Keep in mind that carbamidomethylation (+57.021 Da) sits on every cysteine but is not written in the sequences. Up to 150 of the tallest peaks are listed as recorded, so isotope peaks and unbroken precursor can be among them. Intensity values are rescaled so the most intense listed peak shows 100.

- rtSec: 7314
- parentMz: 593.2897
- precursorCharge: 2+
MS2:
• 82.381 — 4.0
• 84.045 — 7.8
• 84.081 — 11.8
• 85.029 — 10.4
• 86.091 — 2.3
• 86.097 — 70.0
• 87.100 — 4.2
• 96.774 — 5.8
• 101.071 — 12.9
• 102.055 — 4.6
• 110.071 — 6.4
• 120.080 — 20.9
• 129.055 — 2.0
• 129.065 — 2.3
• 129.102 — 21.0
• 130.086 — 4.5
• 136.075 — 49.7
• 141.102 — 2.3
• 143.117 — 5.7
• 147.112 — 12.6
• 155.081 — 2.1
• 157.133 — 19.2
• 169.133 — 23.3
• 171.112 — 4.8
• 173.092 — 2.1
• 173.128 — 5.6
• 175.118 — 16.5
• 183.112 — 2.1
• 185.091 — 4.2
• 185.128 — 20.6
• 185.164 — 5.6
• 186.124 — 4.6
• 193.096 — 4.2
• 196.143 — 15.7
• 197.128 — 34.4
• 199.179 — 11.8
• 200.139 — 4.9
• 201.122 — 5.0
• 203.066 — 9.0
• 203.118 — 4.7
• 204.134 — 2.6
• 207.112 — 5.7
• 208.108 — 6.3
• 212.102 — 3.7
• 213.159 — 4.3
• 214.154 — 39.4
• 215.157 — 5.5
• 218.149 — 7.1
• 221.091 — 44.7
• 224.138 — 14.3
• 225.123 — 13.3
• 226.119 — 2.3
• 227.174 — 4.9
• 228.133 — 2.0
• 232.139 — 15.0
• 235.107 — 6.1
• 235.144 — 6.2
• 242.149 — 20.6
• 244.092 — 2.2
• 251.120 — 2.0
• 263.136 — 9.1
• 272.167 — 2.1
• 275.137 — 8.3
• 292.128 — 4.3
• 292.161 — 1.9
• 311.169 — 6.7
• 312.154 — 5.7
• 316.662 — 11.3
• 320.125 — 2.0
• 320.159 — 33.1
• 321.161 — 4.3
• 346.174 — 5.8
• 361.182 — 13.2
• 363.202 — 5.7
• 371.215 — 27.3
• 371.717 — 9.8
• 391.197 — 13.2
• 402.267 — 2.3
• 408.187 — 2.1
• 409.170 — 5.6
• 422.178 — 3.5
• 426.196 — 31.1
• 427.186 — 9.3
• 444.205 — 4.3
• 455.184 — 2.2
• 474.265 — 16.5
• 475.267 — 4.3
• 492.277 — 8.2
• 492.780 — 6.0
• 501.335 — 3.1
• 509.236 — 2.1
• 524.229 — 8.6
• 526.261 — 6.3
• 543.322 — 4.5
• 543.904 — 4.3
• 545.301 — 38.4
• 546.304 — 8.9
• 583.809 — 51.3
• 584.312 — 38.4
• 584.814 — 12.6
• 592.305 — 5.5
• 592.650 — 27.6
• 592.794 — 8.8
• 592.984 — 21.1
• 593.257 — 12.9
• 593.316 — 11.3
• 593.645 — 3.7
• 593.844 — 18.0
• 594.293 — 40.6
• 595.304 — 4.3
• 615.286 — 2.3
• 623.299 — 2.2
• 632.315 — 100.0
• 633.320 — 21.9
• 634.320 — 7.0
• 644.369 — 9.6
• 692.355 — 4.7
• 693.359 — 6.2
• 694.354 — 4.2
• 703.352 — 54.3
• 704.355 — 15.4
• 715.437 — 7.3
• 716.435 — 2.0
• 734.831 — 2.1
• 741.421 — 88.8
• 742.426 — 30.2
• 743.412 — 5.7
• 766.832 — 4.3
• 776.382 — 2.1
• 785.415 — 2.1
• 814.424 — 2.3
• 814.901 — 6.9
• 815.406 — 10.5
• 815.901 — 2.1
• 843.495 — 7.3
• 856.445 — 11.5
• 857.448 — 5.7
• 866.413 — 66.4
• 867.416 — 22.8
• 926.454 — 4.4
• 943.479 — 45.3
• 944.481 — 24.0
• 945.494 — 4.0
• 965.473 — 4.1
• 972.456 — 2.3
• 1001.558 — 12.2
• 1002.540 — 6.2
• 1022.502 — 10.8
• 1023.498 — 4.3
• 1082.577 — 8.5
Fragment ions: {"175.12": "y1", "422.18": "y3", "632.32": "y5", "316.66": "y5++", "703.35": "y6", "866.41": "y7", "1022.50": "y9", "221.09": "b2", "320.16": "b3", "615.29": "y5-NH3", "193.10": "a2", "292.16": "a3", "391.20": "int. GVYA", "86.10": "immonium L/I", "136.08": "immonium Y", "87.10": "immonium L/I isotope", "321.16": "b3 isotope", "633.32": "y5 isotope", "634.32": "y5 2nd isotope", "704.36": "y6 isotope", "867.42": "y7 isotope", "1023.50": "y9 isotope"}
ID: YGVYAPICSR
Posterior probability: 99%
Formula: C53H80N14O15S
Calculated mass: 1184.5648 Da
Share of listed intensity explained: 30%
Bonds covered: 7 of 9
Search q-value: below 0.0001
Stretches of unproven order: P6-I7, C8-S9

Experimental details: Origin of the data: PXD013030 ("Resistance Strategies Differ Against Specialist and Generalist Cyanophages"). Protein cleavage by trypsin. Fragmentation: HCD; instrument: Q Exactive.